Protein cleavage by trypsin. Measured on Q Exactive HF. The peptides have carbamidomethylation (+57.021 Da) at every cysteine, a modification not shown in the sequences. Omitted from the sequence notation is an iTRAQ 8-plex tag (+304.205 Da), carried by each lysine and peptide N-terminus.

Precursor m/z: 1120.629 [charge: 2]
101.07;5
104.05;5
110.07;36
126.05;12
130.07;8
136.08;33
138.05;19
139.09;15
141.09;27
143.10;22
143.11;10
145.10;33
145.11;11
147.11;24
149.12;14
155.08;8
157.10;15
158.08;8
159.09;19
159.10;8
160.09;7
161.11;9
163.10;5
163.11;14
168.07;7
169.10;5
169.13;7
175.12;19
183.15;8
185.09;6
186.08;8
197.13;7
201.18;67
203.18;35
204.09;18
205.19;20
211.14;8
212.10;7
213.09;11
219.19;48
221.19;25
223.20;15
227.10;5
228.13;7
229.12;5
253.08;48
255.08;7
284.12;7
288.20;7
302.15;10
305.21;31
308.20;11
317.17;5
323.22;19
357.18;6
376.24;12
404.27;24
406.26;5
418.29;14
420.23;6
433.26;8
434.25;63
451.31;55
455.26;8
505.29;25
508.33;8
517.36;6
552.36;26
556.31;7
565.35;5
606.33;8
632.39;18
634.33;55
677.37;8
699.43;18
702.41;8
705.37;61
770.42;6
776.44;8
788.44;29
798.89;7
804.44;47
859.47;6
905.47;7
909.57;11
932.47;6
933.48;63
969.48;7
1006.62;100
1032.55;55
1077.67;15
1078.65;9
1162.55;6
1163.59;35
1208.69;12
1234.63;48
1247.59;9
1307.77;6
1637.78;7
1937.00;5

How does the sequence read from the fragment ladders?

The precursor appears at m/z 1120.629 with charge 2+; its neutral mass is 2239.243 Da.

y series, read from the C-terminus, starting from water plus a proton (19.018):
y1 451.31: +432.29 = K(+304.21)
y2 552.36: +101.05 = T
y3 699.43: +147.07 = F
y5 909.57: +210.14 = a gap consistent with L/I + P
y6 1006.62: +97.05 = P
y7 1077.67: +71.05 = A
y9 1307.77: +230.10 = a gap consistent with E + T, or M + V
End of the y ladder to MH+: 932.48 = an unassigned stretch

Series: b; read from: N-terminus; start: a proton (1.007):
b1 434.25: +433.24 = E with the terminal +304.21
b2 505.29: +71.04 = A
b3 634.33: +129.04 = E
b4 705.37: +71.04 = A
b5 804.44: +99.07 = V
b6 933.48: +129.04 = E
b7 1032.55: +99.07 = V
b8 1163.59: +131.04 = M
b9 1234.63: +71.04 = A

Sequence with mass gaps: EAEAVEVMAP(210.14 Da)FTK.

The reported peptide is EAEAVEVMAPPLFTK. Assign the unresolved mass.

The gap of 210.14 is PL, calculated 210.137.
The whole peptide comes to 2239.238 Da, against 2239.243 measured.

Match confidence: near certain, 99%
Peak identities:
imm M	104.05
int(VMA)	302.15
int(PPL)	308.20
a1	406.26
b1	434.25
y1	451.31
int(PPLF)	455.26
b2	505.29
y2	552.36
int(PPLFT)	556.31
a3	606.33
b3	634.33
a4	677.37
y3	699.43
b4	705.37
b5	804.44
y13-H2O++	859.47
y5	909.57
b6	933.48
y6	1006.62
b7	1032.55
y7	1077.67
b8	1163.59
y8	1208.69
b9	1234.63
y9	1307.77